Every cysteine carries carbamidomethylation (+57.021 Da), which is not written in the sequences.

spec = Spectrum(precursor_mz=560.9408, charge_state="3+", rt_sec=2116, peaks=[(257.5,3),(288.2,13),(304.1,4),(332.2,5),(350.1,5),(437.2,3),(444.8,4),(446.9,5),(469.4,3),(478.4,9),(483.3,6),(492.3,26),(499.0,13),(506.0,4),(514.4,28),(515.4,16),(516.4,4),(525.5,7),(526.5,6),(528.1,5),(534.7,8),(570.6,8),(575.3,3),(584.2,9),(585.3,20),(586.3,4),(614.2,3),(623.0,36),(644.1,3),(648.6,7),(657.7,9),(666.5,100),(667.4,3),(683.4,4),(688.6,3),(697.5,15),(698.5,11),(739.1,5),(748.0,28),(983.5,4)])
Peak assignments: 288.2 y2 +LR, 514.4 y4 +PE, 585.3 y5 +A, 698.5 y6 +L, 446.9 y8 2+ +GH, 623.0 y11 2+ +SQH, 666.5 y12 2+ +S, 748.0 y13 2+ +Y, 499.0 y13 3+, 350.1 b3 +(fo)-ASY, 437.2 b4 +S, 983.5 b9, 492.3 b9 2+, 584.2 b11 2+ +LA, 697.5 b13 2+ +PE, 570.6 y10-H2O 2+, 332.2 b3-H2O, 483.3 b9-H2O 2+, 575.3 b11-H2O 2+, 586.3 y5 isotope
Sequence: (fo)-ASYSSQHGHLAPELR
Probability: 80%
Other possibilities: AS(fo)YSSQHGHLAPELR 10%
Positional isomers that this scan does not fully resolve.
Protein: Catenin delta 2 (Ctnnd2, F1M787); Protein positions: 394-408; Measured neutral mass: 1679.801 Da

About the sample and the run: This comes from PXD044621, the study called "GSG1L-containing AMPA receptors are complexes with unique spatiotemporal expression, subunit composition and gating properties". Species: Rattus norvegicus. The study characterises AMPA receptor complexes containing the auxiliary subunit GSG1L in rat brain. GSG1L-containing complexes were affinity purified from solubilized brain membranes of wild-type rats with three anti-GSG1L antibodies, with GSG1L knockout brain as negative control, and co-purified proteins were quantified by LC-MS/MS. Experimental condition: material: brain membranes; extract: affinity purified protein complexes, in-gel tryptic digest. Peptides were produced with trypsin as the protease. Measurements were performed with LTQ Orbitrap Elite as the instrument. Fragment masses are of low resolution, good to about 0.5 m/z.